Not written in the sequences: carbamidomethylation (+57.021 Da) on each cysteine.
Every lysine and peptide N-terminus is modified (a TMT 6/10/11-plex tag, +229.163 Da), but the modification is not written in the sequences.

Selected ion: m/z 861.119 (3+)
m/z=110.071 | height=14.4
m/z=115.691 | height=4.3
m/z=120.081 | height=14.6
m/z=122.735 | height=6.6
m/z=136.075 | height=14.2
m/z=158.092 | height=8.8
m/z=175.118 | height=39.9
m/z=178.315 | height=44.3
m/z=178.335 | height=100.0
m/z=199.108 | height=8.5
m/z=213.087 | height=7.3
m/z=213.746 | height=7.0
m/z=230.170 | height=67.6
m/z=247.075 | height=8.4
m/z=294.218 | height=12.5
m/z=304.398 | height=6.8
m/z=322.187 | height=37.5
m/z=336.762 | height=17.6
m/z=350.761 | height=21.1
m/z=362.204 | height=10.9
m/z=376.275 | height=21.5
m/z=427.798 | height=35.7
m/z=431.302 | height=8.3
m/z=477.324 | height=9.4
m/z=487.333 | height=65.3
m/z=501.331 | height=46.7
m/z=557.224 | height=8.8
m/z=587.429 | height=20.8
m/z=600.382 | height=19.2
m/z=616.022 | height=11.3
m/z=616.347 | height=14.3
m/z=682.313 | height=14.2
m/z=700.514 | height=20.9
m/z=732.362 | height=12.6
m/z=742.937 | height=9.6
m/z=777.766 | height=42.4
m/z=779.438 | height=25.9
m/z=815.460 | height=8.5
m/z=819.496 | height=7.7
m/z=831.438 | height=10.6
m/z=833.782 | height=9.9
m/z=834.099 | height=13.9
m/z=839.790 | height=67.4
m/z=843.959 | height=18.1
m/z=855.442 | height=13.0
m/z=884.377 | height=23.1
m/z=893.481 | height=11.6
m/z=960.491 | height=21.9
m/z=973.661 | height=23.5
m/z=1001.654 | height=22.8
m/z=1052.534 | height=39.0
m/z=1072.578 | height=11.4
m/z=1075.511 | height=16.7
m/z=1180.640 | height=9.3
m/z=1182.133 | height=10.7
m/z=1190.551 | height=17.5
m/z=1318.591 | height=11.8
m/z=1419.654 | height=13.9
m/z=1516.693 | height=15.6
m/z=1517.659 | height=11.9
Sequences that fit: {"KLPGFPTQDDEVM[+15.9949]MLTER": 0.50, "KLPGFPTQDDEVMM[+15.9949]LTER": 0.50}
These differ only in where the modification sits.
Species: Homo sapiens
Observed mass: 2580.335 Da
Annotation under the best match: 230.17 cleaved tag | 839.79 prec-64(3+) | 501.33 b5(2+) | 175.12 y1 | 427.80 b4(2+) | 779.44 b10(2+) | 973.66 a5 | 884.38 y15-17(2+) | 1001.65 b5 | 350.76 b2(2+) | 700.51 b2 | 587.43 b1 | 600.38 b7(2+) | 843.96 b11(2+) | 1075.51 y9-64 | 1516.69 y13-64 | 120.08 immonium F | 855.44 prec-17(3+) | 294.22 b1(2+) | 1318.59 y11-64 | 831.44 y7-64 | 557.22 internal PTQDD | 158.09 y1-17

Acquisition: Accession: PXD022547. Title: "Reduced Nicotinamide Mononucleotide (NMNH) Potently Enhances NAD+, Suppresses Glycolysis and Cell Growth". Sampled organism(s): Homo sapiens. Experimental condition: material: cultured cells. Protease used: trypsin. Spectra were recorded on Orbitrap Fusion Lumos using HCD fragmentation.